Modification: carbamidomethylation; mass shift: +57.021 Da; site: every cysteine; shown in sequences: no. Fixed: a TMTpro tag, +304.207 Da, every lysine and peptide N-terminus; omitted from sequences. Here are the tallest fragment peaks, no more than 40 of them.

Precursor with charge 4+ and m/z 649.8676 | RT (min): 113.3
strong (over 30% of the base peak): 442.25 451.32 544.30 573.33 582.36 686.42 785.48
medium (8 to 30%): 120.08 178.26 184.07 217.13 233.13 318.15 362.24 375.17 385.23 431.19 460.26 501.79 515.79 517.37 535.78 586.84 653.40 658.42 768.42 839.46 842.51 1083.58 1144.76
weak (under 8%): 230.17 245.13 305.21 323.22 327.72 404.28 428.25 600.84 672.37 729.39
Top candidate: GPNIVGPYGILQPFADAMK
Estimated probability: 0.99
PTMs: only the fixed ones
Molecular formula: C108[13C]14H192N24[15N]4O31S
Theoretical neutral mass: 2595.4380 Da
Mass error: +1.3 ppm
Explained intensity: 58%
Bond coverage: 11 of 18
Order not fixed by the main ion series: P2-N3, P7-Q12, P13-F14
Labelled peaks:
| m/z | ion |
|---|---|
| 120.08 | imm F |
| 217.13 | internal PF-CO |
| 245.13 | internal PF |
| 305.21 | intact tag |
| 318.15 | internal GPY |
| 362.24 | b1 |
| 375.17 | internal GPYG |
| 431.19 | internal PFAD |
| 451.32 | y1 |
| 573.33 | b3 |
| 582.36 | y2 |
| 653.40 | y3 |
| 658.42 | a4 |
| 672.37 | internal PYGILQ |
| 686.42 | b4 |
| 768.42 | y4 |
| 785.48 | b5 |
| 839.46 | y5 |
| 842.51 | b6 |
| 1083.58 | y7 |

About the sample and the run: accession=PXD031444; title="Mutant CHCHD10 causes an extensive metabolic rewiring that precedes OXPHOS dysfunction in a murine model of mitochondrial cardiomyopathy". The biological source of the sample is Mus musculus. Experimental condition: material: heart. Peptides were generated by digestion with trypsin. Spectra from Orbitrap Fusion Lumos, fragmentation method HCD.